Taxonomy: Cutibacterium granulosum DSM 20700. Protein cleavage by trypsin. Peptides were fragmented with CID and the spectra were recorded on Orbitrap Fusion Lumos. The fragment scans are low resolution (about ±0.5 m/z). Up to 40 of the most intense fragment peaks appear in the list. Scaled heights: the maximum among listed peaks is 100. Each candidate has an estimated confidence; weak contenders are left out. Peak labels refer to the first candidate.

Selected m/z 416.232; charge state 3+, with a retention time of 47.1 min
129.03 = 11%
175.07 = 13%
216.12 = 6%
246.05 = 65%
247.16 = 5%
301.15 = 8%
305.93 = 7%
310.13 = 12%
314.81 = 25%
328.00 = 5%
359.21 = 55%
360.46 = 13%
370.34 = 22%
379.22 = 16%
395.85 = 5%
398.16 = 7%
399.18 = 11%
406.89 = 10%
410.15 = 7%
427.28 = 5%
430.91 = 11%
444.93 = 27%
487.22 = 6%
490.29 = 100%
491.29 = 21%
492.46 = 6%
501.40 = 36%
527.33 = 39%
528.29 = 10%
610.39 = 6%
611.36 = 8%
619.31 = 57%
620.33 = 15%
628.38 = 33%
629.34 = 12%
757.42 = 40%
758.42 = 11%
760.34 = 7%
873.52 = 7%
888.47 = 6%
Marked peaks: 175.07: y1 +R, 246.05: y2 +A, 359.21: y3 +L, 490.29: y4 +M, 619.31: y5 +E, 310.13: y5 2+, 527.33: b5, 628.38: b6 +T, 314.81: b6 2+, 757.42: b7 +E, 379.22: b7 2+, 888.47: b8 +M, 444.93: b8 2+, 501.40: b9 2+ +L, 301.15: y5-H2O 2+, 610.39: b6-H2O, 611.36: b6-NH3, 370.34: b7-H2O 2+, 491.29: y4 13C, 528.29: b5 13C, 620.33: y5 13C, 629.34: b6 13C, 758.42: b7 13C
Proposed sequence: KIGDITEMLAR (99%)
PTMs: none
Theoretical neutral mass: 1245.6751 Da
Backbone bonds with an ion: 6 of 10
Observed mass: 1245.674 Da